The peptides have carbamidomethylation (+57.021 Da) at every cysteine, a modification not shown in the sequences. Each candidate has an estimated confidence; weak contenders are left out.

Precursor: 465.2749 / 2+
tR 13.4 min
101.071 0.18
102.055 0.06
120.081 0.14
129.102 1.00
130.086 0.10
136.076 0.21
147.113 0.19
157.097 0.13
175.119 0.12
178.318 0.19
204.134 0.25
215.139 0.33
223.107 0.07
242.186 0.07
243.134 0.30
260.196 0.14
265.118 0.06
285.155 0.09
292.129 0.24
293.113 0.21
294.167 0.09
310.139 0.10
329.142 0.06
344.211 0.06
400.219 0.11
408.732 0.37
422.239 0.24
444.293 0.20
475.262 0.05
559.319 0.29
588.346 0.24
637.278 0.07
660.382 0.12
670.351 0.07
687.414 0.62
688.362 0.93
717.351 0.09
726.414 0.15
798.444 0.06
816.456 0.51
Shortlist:
- LEVIRDGK: confident, 99%
Molecular formula: C40H72N12O13
Backbone bonds with an ion: 6 of 7
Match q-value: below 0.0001
Precursor neutral mass: 928.535 Da
Annotation:
y1-H2O 129.102
y6 687.414
y7 816.456
y7++ 408.732
a2 215.139
b2 243.134
y2 204.134
y5 588.346
y1 147.113
b6 726.414
y7-NH3++ 400.219
y1-NH3 130.086
y6++ 344.211
imm(E) 102.055
y7-H2O 798.444
y4 475.262

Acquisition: Sample conditions: organism: Homo sapiens; method: Orbitrap Fusion Lumos, trypsin digest, EThcD. Proteins were subjected to digestion with trypsin. Fragmentation = HCD.